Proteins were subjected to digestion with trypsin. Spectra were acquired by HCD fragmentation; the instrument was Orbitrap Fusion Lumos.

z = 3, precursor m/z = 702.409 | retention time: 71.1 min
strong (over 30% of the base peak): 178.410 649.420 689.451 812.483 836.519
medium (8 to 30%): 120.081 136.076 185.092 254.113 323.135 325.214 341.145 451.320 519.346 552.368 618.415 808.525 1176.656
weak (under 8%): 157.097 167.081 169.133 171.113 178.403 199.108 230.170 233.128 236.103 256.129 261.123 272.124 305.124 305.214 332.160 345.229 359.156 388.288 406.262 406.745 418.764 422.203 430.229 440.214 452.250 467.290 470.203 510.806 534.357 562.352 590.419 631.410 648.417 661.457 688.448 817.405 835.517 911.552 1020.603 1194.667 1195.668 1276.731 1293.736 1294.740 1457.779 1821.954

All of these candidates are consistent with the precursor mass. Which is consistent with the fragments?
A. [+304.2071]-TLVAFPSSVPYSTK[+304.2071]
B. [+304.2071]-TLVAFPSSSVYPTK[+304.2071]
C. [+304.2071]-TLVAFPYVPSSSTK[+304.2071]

B. Matched ions (b and y): 8 for A, 15 for B and 7 for C.

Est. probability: 0.99
Matched peaks: 120.08: Imm-F, 136.08: Imm-Y, 157.10: internal-PS-28, 167.08: internal-PS-18, 171.11: internal-VA, 185.09: internal-PS, 199.11: internal-PT, 233.13: internal-YP-28, 254.11: internal-PSS-18, 261.12: internal-YP, 272.12: internal-PSS, 305.21: tag ion, 325.21: y3^2, 332.16: internal-FPS, 359.16: internal-PSSS, 406.26: b1, 406.75: y4^2, 451.32: y1, 519.35: b2, 534.36: y2-18, 552.37: y2, 590.42: a3, 618.42: b3, 631.41: y3-18, 649.42: y3, 661.46: a4, 689.45: b4, 808.53: a5, 812.48: y4, 836.52: b5, 911.55: y5, 1020.60: b7, 1176.66: b9-18, 1194.67: b9, 1195.67: b9 13C, 1293.74: b10, 1294.74: b10 13C